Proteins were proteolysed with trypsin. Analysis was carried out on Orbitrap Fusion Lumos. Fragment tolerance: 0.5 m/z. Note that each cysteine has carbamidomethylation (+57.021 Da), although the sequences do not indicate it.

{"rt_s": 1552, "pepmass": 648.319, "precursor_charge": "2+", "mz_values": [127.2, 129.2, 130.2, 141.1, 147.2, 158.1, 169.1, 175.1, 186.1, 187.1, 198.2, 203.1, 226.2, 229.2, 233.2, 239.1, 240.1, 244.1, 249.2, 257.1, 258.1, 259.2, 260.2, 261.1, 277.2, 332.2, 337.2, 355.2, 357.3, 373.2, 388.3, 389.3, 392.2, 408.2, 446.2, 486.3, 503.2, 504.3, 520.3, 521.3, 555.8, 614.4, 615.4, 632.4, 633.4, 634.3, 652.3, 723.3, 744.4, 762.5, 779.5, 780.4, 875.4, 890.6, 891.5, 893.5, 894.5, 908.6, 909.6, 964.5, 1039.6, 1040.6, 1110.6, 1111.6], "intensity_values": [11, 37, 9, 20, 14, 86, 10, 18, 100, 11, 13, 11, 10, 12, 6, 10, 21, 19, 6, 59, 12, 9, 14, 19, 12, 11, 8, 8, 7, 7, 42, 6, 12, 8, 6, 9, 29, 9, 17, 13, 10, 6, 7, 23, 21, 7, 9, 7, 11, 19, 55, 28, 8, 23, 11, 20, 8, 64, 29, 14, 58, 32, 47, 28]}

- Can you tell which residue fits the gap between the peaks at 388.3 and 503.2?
  The gap is 114.9, which matches aspartate (D), residue mass 115.0.

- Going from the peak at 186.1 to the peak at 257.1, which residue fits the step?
  Peak-to-peak difference 71.0; matches alanine (A), residue mass 71.0.

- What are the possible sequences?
  NAAMEFEDKLK, 0.99

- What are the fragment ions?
  129.2,y1-18
147.2,y1
158.1,a2
169.1,b2-17
186.1,b2
229.2,a3
239.1,b3-18
240.1,b3-17
257.1,b3
260.2,y2
388.3,y3
389.3,y3 isotope
503.2,y4
504.3,y4 isotope
520.3,y8^2
555.8,y9^2
614.4,y5-18
615.4,y5-17
632.4,y5
762.5,y6-17
779.5,y6
780.4,y6 isotope
908.6,y7
909.6,y7 isotope
1039.6,y8
1040.6,y8 isotope
1110.6,y9
1111.6,y9 isotope

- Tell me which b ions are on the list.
  b2 and b3.

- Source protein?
  Translation initiation factor IF-2, chloroplastic (CHLRE_07g341850v5, A0A2K3DKN2), residues 706 to 716.

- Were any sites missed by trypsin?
  1 (after K9).